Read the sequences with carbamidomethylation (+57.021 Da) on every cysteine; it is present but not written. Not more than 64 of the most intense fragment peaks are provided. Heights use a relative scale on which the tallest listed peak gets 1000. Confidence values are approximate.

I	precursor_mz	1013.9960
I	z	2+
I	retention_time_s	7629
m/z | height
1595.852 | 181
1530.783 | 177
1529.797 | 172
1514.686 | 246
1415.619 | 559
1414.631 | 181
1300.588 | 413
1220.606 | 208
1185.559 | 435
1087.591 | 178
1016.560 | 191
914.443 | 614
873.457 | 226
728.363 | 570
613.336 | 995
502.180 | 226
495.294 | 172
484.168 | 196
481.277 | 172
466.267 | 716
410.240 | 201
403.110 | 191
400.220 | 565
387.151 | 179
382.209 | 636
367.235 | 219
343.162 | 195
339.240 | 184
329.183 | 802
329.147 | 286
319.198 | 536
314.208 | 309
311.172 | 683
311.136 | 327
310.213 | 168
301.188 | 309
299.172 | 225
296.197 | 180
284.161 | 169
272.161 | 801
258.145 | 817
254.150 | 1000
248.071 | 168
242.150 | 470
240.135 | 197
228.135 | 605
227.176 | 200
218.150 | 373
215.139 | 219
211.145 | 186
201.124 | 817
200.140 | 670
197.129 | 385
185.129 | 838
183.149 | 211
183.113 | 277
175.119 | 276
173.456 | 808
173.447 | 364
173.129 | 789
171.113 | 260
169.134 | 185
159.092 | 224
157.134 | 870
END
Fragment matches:
| m/z | ion |
|---|---|
| 218.150 | y2 +AK |
| 319.198 | y3 +T |
| 466.267 | y4 +F |
| 613.336 | y5 +F |
| 728.363 | y6 +D |
| 914.443 | y7 +W |
| 1185.559 | y10 +GDV |
| 1300.588 | y11 +N[+0.9840] |
| 1415.619 | y12 +D |
| 1514.686 | y13 +V |
| 185.129 | b2 +AI |
| 272.161 | b3 +S |
| 200.140 | y2-H2O |
| 201.124 | y2-NH3 |
| 301.188 | y3-H2O |
| 254.150 | b3-H2O |
| 367.235 | b4-H2O |
| 495.294 | b6-H2O |
| 157.134 | a2 |
| 171.113 | internal LG |
| 228.135 | internal GAV |
| 240.135 | internal SLG-H2O |
| 242.150 | internal LGA |
| 258.145 | internal SLG |
| 296.197 | internal ISL-H2O |
| 314.208 | internal ISL |
| 329.183 | internal SLGA |
| 343.162 | internal GAVD |
| 387.151 | internal VDN[+0.9840]G |
| 403.110 | internal DN[+0.9840]GD |
| 159.092 | imm W |
Candidate sequences:
* AISLGAVDN[+0.9840]GDVWDFFTAK (secure)
Modifications: deamidation on N9
Chemical formula: C93H135N21O30
Calculated mass: 2025.9684 Da
Precursor mass error: +4.5 ppm
Order not shown by the fragments: A1-I2, L4-A6, G10-V12, A18-K19

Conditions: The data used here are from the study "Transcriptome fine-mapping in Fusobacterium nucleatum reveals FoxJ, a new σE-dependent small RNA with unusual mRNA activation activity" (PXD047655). The specimen is from Fusobacterium nucleatum subsp. nucleatum ATCC 23726. Sample details: strain: ATCC 23726; material: cells; genome: NZ_CP028109.1. Cleaved with trypsin. Mass spectrometer Orbitrap Fusion, fragmentation HCD.